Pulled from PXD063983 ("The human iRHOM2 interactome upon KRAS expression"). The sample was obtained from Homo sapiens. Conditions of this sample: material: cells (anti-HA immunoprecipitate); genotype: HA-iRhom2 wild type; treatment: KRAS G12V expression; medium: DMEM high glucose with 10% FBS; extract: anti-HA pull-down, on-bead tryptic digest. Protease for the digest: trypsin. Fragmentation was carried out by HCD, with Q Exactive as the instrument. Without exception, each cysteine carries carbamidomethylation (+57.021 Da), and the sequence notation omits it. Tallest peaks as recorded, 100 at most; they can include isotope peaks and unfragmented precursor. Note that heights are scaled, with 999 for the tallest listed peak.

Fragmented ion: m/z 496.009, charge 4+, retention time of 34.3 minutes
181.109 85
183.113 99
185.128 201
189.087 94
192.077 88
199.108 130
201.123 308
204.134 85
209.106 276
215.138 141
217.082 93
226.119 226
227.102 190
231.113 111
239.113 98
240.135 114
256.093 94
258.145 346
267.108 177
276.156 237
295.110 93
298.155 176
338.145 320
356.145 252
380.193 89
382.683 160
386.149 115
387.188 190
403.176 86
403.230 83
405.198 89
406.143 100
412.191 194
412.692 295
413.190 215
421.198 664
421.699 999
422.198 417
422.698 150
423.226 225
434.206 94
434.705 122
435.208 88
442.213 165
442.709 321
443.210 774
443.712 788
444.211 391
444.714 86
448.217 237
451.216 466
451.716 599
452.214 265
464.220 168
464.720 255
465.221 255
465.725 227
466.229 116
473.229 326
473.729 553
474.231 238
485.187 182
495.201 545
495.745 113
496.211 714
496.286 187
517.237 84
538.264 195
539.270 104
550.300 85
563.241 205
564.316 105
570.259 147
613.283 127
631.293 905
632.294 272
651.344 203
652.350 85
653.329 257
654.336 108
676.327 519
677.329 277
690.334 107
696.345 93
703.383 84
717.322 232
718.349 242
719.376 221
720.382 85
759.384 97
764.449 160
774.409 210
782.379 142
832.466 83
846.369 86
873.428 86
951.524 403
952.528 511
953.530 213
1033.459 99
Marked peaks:
276.156: y(2) +EK
405.198: y(3) +E
631.293: y(5) +PE
759.384: y(6) +K
380.193: y(6)²⁺
873.428: y(7) +N
1033.459: y(8) +C
517.237: y(8)²⁺
185.128: b(2) +AL
258.145: y(2)-H2O
387.188: y(3)-H2O
613.283: y(5)-H2O
632.294: y(5) isotope
Interpretation: ALTVAHELLCNKPEEEK - 0.90
Chemical formula: C85H141N23O29S
Calculated monoisotopic mass: 1979.9986 Da
Cleavages seen: 7 of 16
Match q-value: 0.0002
Protein match: CCAAT/enhancer-binding protein zeta (CEBPZ, Q03701)
Position in protein: 365-381
Residues the ladder does not order: A1-L2, T3-L9, P13-E14, E16-K17